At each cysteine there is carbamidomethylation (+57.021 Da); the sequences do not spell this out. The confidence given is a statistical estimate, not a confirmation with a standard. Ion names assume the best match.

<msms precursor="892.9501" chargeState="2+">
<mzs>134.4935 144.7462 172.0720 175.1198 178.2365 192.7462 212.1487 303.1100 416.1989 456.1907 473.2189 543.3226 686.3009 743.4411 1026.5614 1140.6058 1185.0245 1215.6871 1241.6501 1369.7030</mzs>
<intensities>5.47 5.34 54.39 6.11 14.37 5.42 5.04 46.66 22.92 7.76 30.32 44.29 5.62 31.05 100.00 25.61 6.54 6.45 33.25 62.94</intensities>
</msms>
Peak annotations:
m/z 175.1198: y1
m/z 543.3226: y5
m/z 743.4411: y7
m/z 1026.5614: y10
m/z 1140.6058: y11
m/z 1241.6501: y12
m/z 1369.7030: y14
m/z 172.0720: b1
m/z 303.1100: b2
m/z 416.1989: b3
m/z 473.2189: b4
m/z 456.1907: b4-NH3
Peptide call: [+43.0058]-QMLGATNPADSLPGTIR
Conf.: good, 90%
Modified residues: carbamylation on the N-terminus
Share of listed intensity explained: 90%
Bonds covered: 10 of 16
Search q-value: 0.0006
Order not shown by the fragments: P8-D10, S11-L12, P13-I16

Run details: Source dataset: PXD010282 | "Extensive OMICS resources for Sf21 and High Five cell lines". Species in the dataset: Spodoptera frugiperda and Trichoplusia ni. Conditions of this sample: strain: High Five; material: cells; extract: tryptic peptides, high pH reversed-phase prefractionated; method: MaxQuant Andromeda peak list, HCD FTMS. Digestion enzyme: trypsin. The peak lists were processed by MaxQuant, which moves fragments of known charge to their 1+ m/z.